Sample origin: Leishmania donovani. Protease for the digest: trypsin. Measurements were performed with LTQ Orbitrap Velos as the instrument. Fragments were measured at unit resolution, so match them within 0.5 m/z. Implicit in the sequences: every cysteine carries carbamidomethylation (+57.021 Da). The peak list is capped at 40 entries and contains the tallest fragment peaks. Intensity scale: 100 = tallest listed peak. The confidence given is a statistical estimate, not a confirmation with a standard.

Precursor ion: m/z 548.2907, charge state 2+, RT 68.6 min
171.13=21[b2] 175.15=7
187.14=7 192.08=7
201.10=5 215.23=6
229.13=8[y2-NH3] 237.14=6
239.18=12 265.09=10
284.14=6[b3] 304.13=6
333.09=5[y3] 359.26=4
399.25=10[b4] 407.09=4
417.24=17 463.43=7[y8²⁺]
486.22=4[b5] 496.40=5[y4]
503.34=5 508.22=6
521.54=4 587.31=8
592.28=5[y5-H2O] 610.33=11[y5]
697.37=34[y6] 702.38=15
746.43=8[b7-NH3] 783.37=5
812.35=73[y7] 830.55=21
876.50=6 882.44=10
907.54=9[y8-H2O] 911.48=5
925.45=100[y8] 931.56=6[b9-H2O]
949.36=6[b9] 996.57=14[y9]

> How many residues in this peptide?
10 residues long.

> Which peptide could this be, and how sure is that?
VALDSNYSVK, 99%

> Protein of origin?
Metallopeptidase M24 family protein (CGC21_19510, A0A504XQH2), residues 1655 to 1664; the same sequence is also encoded elsewhere (other genes: 3).